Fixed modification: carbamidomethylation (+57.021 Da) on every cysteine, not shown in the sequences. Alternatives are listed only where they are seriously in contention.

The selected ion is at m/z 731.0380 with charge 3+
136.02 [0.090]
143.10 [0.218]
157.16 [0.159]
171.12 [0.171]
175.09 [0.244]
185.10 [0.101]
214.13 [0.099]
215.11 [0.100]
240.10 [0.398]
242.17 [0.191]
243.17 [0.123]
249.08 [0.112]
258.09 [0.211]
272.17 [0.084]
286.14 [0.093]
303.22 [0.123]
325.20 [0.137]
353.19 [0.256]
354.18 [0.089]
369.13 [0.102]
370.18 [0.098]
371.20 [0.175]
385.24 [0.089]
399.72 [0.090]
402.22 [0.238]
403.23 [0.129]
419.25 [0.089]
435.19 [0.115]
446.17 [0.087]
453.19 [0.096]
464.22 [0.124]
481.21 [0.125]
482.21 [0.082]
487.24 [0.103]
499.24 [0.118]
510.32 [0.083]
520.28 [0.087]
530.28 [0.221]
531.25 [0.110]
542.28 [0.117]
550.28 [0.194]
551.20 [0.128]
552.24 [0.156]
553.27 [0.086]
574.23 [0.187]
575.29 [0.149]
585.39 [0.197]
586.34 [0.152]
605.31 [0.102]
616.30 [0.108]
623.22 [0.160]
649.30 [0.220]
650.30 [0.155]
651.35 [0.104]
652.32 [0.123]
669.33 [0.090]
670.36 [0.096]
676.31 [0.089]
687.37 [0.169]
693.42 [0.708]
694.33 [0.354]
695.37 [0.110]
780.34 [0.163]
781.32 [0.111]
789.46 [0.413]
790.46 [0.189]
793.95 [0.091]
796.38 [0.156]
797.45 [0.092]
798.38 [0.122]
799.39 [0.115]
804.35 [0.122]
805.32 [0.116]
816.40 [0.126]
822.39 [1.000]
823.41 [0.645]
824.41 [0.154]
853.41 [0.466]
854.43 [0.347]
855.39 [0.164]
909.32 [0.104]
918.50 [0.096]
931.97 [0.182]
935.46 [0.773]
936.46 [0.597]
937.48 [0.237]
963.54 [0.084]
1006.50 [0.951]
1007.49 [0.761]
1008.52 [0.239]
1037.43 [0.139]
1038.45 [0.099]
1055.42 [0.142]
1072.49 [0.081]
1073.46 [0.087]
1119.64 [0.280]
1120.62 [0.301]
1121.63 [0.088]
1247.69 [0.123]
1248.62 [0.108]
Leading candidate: EQLQSTEQQLAIEYQVQR
Est. probability: 0.99
Mods: none; Formula: C93H151N27O34; Calculated monoisotopic mass: 2190.0917 Da; Error: +0.2 ppm; Explained intensity: 46%; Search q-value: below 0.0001; Protein: Protein translocase subunit SecD (secD, Q10UU4); Protein positions: 113-130; Protein's organism: Trichodesmium erythraeum; Neutral mass: 2190.092 Da; Order taken from the database: E1-Q2, S5-T6
Peaks accounted for: 822.39 = y6; 1006.50 = y8; 935.46 = y7; 1007.49 = y8 iso1; 693.42 = y5; 823.41 = y6 iso1; 240.10 = b2-18; 694.33 = y5 iso1; 1119.64 = y9; 353.19 = b3-18; 175.09 = y1; 402.22 = y3; 530.28 = y4; 258.09 = b2; 371.20 = b3; 687.37 = b6; 816.40 = b7; 481.21 = b4-18; 1247.69 = y10; 303.22 = y2; 798.38 = b7-18; 804.35 = y6-18; 499.24 = b4; 1248.62 = y10 iso1; 918.50 = y7-17; 286.14 = y2-17; 669.33 = b6-18; 136.02 = immonium Y; 676.31 = y5-17 or b12-18^2; 385.24 = y3-17; 1072.49 = b9

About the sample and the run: Sample organism: Trichodesmium erythraeum IMS101. Recorded for this sample: strain: IMS101. The enzyme used for digestion was trypsin. Run on Orbitrap Fusion. Fragments were measured at unit resolution, so match them within 0.5 m/z.